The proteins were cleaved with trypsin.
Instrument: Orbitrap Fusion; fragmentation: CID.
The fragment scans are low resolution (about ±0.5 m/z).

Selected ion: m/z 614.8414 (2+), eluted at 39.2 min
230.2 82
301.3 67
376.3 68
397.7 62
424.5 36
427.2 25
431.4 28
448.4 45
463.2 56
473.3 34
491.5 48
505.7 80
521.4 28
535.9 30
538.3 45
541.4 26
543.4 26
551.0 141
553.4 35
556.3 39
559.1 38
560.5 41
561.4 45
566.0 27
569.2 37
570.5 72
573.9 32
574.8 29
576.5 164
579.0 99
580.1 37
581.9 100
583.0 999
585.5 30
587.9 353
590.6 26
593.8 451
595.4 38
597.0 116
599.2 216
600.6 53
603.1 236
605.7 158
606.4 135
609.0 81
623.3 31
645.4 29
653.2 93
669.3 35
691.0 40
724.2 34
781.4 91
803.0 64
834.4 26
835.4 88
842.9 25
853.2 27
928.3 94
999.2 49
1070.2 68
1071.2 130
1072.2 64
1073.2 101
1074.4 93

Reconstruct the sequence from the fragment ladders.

From precursor m/z 614.8414 and charge 2+, the neutral mass comes to 1227.668 Da.

Starting from water plus a proton (19.018), the y series reads from the C-terminus:
y1 376.3: +357.3 = K(+229.16)
y2 463.2: +86.9 = S
y3 623.3: +160.1 = C(+57.02)
y5 781.4: +158.1 = a gap, perhaps A + S, or G + T
y6 928.3: +146.9 = F
Between the last y ion and the whole peptide (MH+): 300.4 = A with the terminal +229.16

In the b series, reading runs from the N-terminus and begins at a proton (1.007):
b1 301.3: +300.3 = A with the terminal +229.16
b2 448.4: +147.1 = F

Partial sequence: (+229.16)-AF[158.1 Da]C(+57.02)SK(+229.16).

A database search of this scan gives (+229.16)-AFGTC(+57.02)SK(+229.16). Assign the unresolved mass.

The gap of 158.1 is GT, calculated 158.069.
Peptide mass: 1227.669 Da (calculated).

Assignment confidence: confident
Interpreted peaks: y1 (376.3) | y2 (463.2) | y3 (623.3) | y5 (781.4) | y6 (928.3) | b1 (301.3) | b2 (448.4) | b6-H2O (835.4) | prec-H2O^2 (605.7)